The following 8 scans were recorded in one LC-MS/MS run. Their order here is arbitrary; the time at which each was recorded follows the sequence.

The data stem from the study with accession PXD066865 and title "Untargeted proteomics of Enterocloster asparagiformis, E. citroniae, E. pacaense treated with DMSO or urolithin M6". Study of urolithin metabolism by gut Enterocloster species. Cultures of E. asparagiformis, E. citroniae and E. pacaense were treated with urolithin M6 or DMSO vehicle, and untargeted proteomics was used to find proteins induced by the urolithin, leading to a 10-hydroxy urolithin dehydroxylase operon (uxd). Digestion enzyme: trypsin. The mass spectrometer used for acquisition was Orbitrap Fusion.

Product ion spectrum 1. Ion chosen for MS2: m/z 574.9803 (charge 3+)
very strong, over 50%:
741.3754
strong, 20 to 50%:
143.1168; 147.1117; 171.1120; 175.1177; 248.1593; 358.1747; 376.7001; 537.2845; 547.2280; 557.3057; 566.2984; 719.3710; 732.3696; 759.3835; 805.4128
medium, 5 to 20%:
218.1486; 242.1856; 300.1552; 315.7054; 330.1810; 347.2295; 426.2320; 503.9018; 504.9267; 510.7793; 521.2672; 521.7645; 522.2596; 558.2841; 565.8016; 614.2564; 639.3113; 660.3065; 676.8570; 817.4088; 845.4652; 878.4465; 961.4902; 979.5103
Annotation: y1 = 147.1117; y2 = 248.1593; y3 = 347.2295; y12++ = 676.8570; y13++ = 741.3754; y14++ = 805.4128; y14+++ = 537.2845; b2 = 242.1856; b11++ = 639.3113; b6-H2O = 732.3696; internal-EGL = 300.1552
Matches: {"LKEYSEGLKNDVVTK": 0.99}
tR = 55.0 min

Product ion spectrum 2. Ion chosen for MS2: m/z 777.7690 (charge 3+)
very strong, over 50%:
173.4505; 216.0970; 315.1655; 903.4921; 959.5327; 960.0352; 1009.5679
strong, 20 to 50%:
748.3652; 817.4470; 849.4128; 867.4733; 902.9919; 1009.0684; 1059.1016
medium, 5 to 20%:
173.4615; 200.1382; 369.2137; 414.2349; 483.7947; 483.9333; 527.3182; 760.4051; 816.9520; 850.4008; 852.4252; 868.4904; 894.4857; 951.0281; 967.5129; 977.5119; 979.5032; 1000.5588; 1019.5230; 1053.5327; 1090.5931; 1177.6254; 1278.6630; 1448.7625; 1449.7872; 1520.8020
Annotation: y6 = 748.3652; y7 = 849.4128; y8 = 977.5119; y9 = 1090.5931; y10 = 1177.6254; y11 = 1278.6630; y13 = 1448.7625; y14++ = 760.4051; y15++ = 816.9520; y16++ = 867.4733; y17++ = 902.9919; y18++ = 959.5327; y19++ = 1009.0684; b2 = 216.0970; b3 = 315.1655; b4 = 414.2349; b5 = 527.3182; y17-NH3++ = 894.4857; y18-NH3++ = 951.0281; y19-NH3++ = 1000.5588; y17++ isotope = 903.4921; y18++ isotope = 960.0352; y19++ isotope = 1009.5679
Matches: {"TNVVLATLAGLTSLKTPEEFAR": 0.99}
tR = 147.9 min

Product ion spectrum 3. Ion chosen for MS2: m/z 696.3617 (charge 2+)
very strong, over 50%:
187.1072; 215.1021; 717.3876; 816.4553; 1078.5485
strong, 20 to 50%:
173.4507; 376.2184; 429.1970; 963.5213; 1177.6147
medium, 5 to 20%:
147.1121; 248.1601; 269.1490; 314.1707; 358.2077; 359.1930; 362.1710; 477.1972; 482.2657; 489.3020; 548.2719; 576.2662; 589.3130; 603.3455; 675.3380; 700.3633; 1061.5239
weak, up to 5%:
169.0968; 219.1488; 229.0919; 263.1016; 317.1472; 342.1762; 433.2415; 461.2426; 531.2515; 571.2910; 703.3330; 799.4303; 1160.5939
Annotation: y1 = 147.1121; y2 = 248.1601; y3 = 376.2184; y4 = 489.3020; y5 = 603.3455; y6 = 717.3876; y6++ = 359.1930; y7 = 816.4553; y8 = 963.5213; y8++ = 482.2657; y9 = 1078.5485; y10 = 1177.6147; y10++ = 589.3130; b2 = 215.1021; b3 = 314.1707; b4 = 429.1970; b5 = 576.2662; b6 = 675.3380; y3-H2O = 358.2077; y6-NH3 = 700.3633; y7-NH3 = 799.4303; y9-NH3 = 1061.5239; y10-NH3 = 1160.5939; a2 = 187.1072; a5 = 548.2719; internal-NN = 229.0919; internal-DF = 263.1016; internal-NNI = 342.1762; internal-VDF = 362.1710
Matches: {"DVVDFVNNIQTK": 0.99}
tR = 105.9 min

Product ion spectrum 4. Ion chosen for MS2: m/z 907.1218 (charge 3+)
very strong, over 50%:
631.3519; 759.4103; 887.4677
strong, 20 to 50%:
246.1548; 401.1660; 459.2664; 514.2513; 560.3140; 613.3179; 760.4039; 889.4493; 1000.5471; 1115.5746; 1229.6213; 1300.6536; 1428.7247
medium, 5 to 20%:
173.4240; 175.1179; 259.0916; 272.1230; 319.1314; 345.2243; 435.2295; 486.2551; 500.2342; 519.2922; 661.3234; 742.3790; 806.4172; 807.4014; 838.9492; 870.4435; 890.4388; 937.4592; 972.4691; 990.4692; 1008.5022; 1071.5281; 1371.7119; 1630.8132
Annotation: y1 = 175.1179; y2 = 246.1548; y3 = 345.2243; y4 = 459.2664; y5 = 560.3140; y6 = 631.3519; y7 = 759.4103; y8 = 887.4677; y9 = 1000.5471; y10 = 1115.5746; y11 = 1229.6213; y12 = 1300.6536; y14 = 1428.7247; y16 = 1630.8132; b3 = 272.1230; b4 = 401.1660; b5 = 514.2513; b6 = 613.3179; b9 = 990.4692; y8-NH3 = 870.4435; y8-H2O++ = 435.2295; y16-NH3++ = 807.4014; b7-H2O = 742.3790; b9-H2O = 972.4691; b10-H2O = 1071.5281; a5 = 486.2551; internal-EE = 259.0916
Matches: {"AAEEIVFETVTTGAANDIQQATNVAR": 0.99}
tR = 136.5 min

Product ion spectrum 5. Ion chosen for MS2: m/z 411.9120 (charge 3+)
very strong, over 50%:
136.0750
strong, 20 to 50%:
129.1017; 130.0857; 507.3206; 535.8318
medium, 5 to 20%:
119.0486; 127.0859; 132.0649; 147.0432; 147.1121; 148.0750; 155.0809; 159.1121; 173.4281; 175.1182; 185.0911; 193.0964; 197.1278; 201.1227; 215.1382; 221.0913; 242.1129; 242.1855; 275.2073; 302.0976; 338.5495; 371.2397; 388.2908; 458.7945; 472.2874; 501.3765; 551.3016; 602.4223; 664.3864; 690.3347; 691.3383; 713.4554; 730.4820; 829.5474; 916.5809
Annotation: y1 = 147.1121; y2 = 275.2073; y3 = 388.2908; y4 = 501.3765; y5 = 602.4223; y6 = 730.4820; y7 = 829.5474; y8 = 916.5809; y8++ = 458.7945; y9++ = 507.3206; y9+++ = 338.5495; y10++ = 535.8318; b2 = 221.0913; y1-H2O = 129.1017; y1-NH3 = 130.0857; y6-NH3 = 713.4554; a2 = 193.0964; internal-GP-CO = 127.0859; internal-GP = 155.0809; internal-PS = 185.0911; internal-TL-H2O = 197.1278; internal-TL = 215.1382; internal-GPS = 242.1129; internal-LK = 242.1855; imm. Y = 136.0750
Matches: {"YGPSVQTLLKK": 0.99}
tR = 73.8 min

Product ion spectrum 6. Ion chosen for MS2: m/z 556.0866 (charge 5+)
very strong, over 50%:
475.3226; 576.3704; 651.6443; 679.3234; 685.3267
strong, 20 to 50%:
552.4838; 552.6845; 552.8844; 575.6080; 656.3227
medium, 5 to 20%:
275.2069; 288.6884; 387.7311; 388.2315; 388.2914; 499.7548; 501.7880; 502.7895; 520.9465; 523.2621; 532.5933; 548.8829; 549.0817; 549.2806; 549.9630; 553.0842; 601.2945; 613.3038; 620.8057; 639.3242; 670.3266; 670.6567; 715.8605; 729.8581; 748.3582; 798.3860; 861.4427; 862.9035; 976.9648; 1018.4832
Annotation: y2 = 275.2069; y3 = 388.2914; y4 = 475.3226; y5 = 576.3704; y5++ = 288.6884; y16+++ = 639.3242; b5 = 601.2945; b6 = 748.3582; b7 = 861.4427; b8++ = 499.7548; b10++ = 620.8057; b11++ = 656.3227; b12++ = 729.8581; b13++ = 798.3860; b13+++ = 532.5933; b14++ = 862.9035; b14+++ = 575.6080; b15+++ = 613.3038; b16++ = 976.9648; b16+++ = 651.6443; b17+++ = 685.3267; b17-H2O++ = 1018.4832; prec-H2O^5 = 552.4838; prec-NH3^5 = 552.6845; prec-NH3^5 isotope = 552.8844; prec-NH3^5 2nd isotope = 553.0842
Matches: {"SIREDFLHQNAFHEIDTFTSLKK": 0.99}
tR = 110.3 min

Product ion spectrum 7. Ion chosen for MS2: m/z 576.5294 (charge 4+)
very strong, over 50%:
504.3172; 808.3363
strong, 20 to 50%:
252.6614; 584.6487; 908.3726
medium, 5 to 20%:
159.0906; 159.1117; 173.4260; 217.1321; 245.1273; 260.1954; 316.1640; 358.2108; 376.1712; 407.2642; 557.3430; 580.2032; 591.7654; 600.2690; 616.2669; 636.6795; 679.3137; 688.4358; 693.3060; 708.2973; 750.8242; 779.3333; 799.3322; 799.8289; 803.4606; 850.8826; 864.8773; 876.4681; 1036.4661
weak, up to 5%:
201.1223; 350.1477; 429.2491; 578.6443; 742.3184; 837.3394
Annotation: y2 = 260.1954; y3 = 407.2642; y4 = 504.3172; y4++ = 252.6614; y6 = 688.4358; y7 = 803.4606; b5 = 616.2669; b6 = 779.3333; b7 = 908.3726; b8 = 1036.4661; b9++ = 600.2690; b10++ = 693.3060; b11++ = 750.8242; b12++ = 808.3363; b13++ = 864.8773; b11-NH3++ = 742.3184; b12-H2O++ = 799.3322; b12-NH3++ = 799.8289; internal-PF-CO = 217.1321; internal-PF = 245.1273; internal-APF = 316.1640; internal-YW = 350.1477; internal-PFI = 358.2108; internal-IAPF = 429.2491; internal-YWDD = 580.2032; imm. W = 159.0906
Matches: {"TDRENYEKYWDDIAPFIK": 0.99}
tR = 123.1 min

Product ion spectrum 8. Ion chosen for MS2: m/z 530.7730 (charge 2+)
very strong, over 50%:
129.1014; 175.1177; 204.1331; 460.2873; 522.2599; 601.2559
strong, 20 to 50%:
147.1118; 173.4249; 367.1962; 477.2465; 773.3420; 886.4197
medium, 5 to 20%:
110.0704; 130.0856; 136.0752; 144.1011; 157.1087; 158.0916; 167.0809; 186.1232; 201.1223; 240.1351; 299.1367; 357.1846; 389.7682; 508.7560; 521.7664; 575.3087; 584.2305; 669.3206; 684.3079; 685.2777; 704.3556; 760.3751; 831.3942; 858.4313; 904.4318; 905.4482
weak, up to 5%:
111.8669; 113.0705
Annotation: y1 = 175.1177; y4 = 460.2873; y5 = 575.3087; y6 = 704.3556; y8 = 904.4318; b3 = 357.1846; b5 = 601.2559; b7 = 773.3420; b8 = 886.4197; y1-H2O = 157.1087; y1-NH3 = 158.0916; b5-NH3 = 584.2305; b6-NH3 = 685.2777; a8 = 858.4313; prec-H2O++ = 521.7664; prec-NH3++ = 522.2599
Matches: {"RAEEDTALR": 0.99}
tR = 28.5 min